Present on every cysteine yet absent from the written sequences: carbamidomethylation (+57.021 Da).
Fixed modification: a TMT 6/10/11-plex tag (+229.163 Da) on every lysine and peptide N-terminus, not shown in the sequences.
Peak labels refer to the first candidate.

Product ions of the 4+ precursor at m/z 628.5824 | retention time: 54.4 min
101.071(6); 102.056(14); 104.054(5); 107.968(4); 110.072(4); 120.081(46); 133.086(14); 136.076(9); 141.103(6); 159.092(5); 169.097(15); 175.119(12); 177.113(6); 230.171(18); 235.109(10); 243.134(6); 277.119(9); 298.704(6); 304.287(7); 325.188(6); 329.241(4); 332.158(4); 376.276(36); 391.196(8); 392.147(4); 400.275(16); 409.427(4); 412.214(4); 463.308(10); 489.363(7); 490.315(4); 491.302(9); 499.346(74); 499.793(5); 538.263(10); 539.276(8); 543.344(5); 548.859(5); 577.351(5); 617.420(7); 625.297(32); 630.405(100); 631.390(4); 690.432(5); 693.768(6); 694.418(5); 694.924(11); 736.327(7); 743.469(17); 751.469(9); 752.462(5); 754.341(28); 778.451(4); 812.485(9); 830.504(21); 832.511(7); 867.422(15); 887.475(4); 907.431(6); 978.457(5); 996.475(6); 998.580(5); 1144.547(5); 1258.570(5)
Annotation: 175.119 [y1 +R]; 391.196 [y3 +SE]; 538.263 [y4 +F]; 625.297 [y5 +S]; 754.341 [y6 +E]; 867.422 [y7 +L]; 996.475 [y8 +E]; 1258.570 [y10 +DF]; 329.241 [b1 +V]; 400.275 [b2 +A]; 499.346 [b3 +V]; 743.469 [b5 +PF]; 830.504 [b6 +S]; 998.580 [b8 +PA]; 736.327 [y6-H2O]; 978.457 [y8-H2O]; 812.485 [b6-H2O]; 141.103 [int(PA-CO)]; 169.097 [int(PA)]; 235.109 [int(FS)]; 243.134 [int(EL)]; 277.119 [int(FE)]; 325.188 [int(PAVG)]; 392.147 [int(DFE)]; 102.056 [imm. E]; 120.081 [imm. F]; 230.171 [whole tag]
Assignment: VAVPFSPAVGVDFELESFSER, confident
PTMs: only the fixed ones
Calculated mass: 2510.2896 Da
Precursor error: +4.3 ppm
Explained intensity: 54%
Bond coverage: 14 of 20
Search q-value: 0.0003
Source protein: Carboxypeptidase E (Cpe, P15087)
Protein's organism: Rattus norvegicus
Residues whose order the peaks leave open: P4-F5, P7-A8, V9-V11, D12-F13, S19-E20

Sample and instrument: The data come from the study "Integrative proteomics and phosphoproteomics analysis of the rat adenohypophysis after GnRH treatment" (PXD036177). This sample is of Rattus norvegicus origin. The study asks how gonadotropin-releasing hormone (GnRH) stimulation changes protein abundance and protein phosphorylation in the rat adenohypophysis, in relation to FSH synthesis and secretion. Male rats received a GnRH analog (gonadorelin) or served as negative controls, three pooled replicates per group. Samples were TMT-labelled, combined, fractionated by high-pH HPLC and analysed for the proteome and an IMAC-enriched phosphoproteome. Sample conditions: material: adenohypophysis; multiplexed conditions: negative control and GnRH (gonadorelin) treated. The protease used was trypsin. Spectra were recorded on Q Exactive HF using HCD fragmentation.